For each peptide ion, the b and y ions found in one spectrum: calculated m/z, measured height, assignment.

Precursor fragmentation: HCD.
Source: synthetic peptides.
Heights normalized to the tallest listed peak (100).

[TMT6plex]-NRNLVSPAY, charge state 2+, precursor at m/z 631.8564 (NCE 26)
182.081(7.0) [y1];
253.118(6.0) [y2];
350.171(58.0) [y3];
364.224(8.0) [b4++];
413.758(17.0) [b5++];
437.203(29.0) [y4];
457.274(47.0) [b6++];
500.314(3.0) [b2];
505.801(11.0) [b7++];
541.319(100.0) [b8++];
614.357(3.0) [b3];
727.441(4.0) [b4];
826.510(31.0) [b5];
913.542(43.0) [b6];
919.500(2.0) [y8];
1081.632(7.0) [b8]

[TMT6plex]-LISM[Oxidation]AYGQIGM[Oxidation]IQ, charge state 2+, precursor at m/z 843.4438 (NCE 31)
147.076(55.0) [y1];
260.160(98.0) [y2];
343.254(16.0) [b1];
407.196(11.0) [y3];
456.338(28.0) [b2];
464.217(15.0) [y4];
543.370(15.0) [b3];
577.301(12.0) [y5];
690.406(25.0) [b4];
705.360(4.0) [y6];
761.443(86.0) [b5];
924.506(68.0) [b6];
981.528(30.0) [b7];
1109.586(100.0) [b8];
1222.670(37.0) [b9];
1279.692(23.0) [b10];
1426.727(10.0) [b11]

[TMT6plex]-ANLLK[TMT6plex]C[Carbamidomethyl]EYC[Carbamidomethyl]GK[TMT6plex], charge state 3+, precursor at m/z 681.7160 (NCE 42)
301.207(67.0) [b1];
376.276(57.0) [y1];
415.250(100.0) [b2];
433.297(55.0) [y2];
499.842(17.0) [b5++];
528.334(74.0) [b3];
579.857(7.0) [b6++];
593.328(47.0) [y3];
641.418(43.0) [b4];
644.378(23.0) [b7++];
701.865(9.0) [y7++];
725.910(4.0) [b8++];
756.391(34.0) [y4];
758.407(11.0) [y8++];
814.949(3.0) [y9++];
871.970(3.0) [y10++];
885.434(21.0) [y5];
1045.464(29.0) [y6]

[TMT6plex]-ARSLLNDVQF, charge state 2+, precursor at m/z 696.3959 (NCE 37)
166.086(3.0) [y1];
294.145(2.0) [y2];
385.758(1.0) [b5++];
442.779(5.0) [b6++];
500.293(100.0) [b7++];
549.827(9.0) [b8++];
613.856(11.0) [b9++];
770.509(2.0) [b5];
884.552(3.0) [b6];
999.578(39.0) [b7];
1098.647(5.0) [b8]

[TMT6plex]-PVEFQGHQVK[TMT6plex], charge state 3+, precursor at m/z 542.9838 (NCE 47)
327.223(3.0) [b1];
370.734(3.0) [y4++];
376.276(71.0) [y1];
426.291(45.0) [b2];
475.344(51.0) [y2];
512.774(2.0) [b7++];
555.334(100.0) [b3];
603.403(27.0) [y3];
702.402(28.0) [b4];
740.462(3.0) [y4];
797.483(3.0) [y5];
830.461(21.0) [b5];
887.482(19.0) [b6]

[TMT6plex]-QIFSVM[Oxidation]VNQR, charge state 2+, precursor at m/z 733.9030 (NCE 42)
175.119(44.0) [y1];
303.178(10.0) [y2];
358.229(100.0) [b1];
417.220(14.0) [y3];
425.216(2.0) [y7++];
471.313(46.0) [b2];
516.289(15.0) [y4];
618.381(34.0) [b3];
705.413(42.0) [b4];
804.482(19.0) [b5]

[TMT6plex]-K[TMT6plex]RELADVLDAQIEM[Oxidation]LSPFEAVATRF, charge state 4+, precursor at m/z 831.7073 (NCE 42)
166.086(1.0) [y1];
322.187(3.0) [y2];
391.245(6.0) [b6+++];
423.235(3.0) [y3];
424.268(4.0) [b7+++];
436.790(2.0) [b3++];
461.962(4.0) [b8+++];
493.332(2.0) [b4++];
494.272(8.0) [y4];
500.305(28.0) [b9+++];
523.984(9.0) [b10+++];
528.850(2.0) [b5++];
566.670(13.0) [b11+++];
586.364(51.0) [b6++];
593.341(6.0) [y5];
635.898(15.0) [b7++];
664.378(19.0) [y6];
692.440(17.0) [b8++];
749.953(100.0) [b9++];
785.472(35.0) [b10++];
793.420(11.0) [y7];
849.501(66.0) [b11++];
906.043(8.0) [b12++];
940.489(8.0) [y8];
970.565(12.0) [b13++];
1037.542(35.0) [y9];
1124.573(16.0) [y10];
1171.720(4.0) [b6];
1237.658(4.0) [y11]

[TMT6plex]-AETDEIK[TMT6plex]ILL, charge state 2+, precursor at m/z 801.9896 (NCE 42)
245.186(2.0) [y2];
301.207(37.0) [b1];
531.298(13.0) [b3];
623.358(100.0) [b7++];
646.325(96.0) [b4];
679.900(28.0) [b8++];
715.528(21.0) [y4];
736.442(10.0) [b9++];
775.367(79.0) [b5];
828.612(7.0) [y5];
888.451(36.0) [b6];
957.655(9.0) [y6];
1302.772(3.0) [y9]